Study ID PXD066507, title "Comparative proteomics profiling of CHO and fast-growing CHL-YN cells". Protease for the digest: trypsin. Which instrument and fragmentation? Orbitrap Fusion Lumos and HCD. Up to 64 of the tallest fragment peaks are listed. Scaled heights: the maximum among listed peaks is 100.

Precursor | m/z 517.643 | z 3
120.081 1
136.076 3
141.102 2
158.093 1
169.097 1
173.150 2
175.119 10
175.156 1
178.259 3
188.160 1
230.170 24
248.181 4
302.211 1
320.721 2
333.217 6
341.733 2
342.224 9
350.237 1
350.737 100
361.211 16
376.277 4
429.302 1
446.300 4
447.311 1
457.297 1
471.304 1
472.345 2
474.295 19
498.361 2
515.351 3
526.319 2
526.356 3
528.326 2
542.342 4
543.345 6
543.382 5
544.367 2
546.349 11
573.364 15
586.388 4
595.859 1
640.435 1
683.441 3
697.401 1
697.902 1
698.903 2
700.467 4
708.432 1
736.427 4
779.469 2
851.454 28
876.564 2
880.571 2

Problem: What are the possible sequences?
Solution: (tmt)-MLVYDPAK(tmt)R
Posterior probability: 0.99

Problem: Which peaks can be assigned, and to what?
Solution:
Y immonium	136.076
internal PA-CO	141.102
y1-NH3	158.093
internal PA	169.097
y1	175.119
intact tag	230.170
y3^2	302.211
a1	333.217
y4-NH3^2	342.224
y4^2	350.737
b1	361.211
internal AK(tmt)	429.302
a2	446.300
b2	474.295
y2-NH3	515.351
internal PAK(tmt)	526.356
b3	573.364
y3-NH3	586.388
y8^2	595.859
y4-NH3	683.441
y4	700.467
a4	708.432
b4	736.427
b5	851.454

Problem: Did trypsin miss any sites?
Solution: After K8; 1 in total.

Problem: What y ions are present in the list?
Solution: y1, y3, y4 and y8.

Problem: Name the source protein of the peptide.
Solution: Cell division control protein 2-like (Cdk1, G3HVL1), residues 267 to 275.